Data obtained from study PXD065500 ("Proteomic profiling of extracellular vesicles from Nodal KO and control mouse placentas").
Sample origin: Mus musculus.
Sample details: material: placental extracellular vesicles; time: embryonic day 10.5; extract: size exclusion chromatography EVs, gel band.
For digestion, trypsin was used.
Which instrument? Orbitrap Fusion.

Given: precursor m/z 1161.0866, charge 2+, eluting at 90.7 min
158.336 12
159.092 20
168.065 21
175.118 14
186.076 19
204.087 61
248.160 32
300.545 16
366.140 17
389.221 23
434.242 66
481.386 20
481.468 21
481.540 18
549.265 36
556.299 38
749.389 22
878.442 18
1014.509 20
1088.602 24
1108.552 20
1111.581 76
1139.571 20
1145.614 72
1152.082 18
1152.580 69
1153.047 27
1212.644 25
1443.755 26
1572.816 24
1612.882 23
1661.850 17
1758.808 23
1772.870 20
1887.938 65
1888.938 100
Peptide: LFQLTVERTPEEESIDWTK (prob. 90%)
Modifications: none | Precursor error: -0.0 ppm | Explained intensity: 49% | Observed mass: 2320.159 Da
Assigned peaks:
Imm-W 159.092
y2 248.160
b3 389.221
y3 434.242
y4 549.265
y6 749.389
y7 878.442
b9 1088.602
parent-18(2+) 1152.082
parent-17(2+) 1152.580
b12 1443.755
b13 1572.816
b15 1772.870
b16 1887.938
b16 M+1 1888.938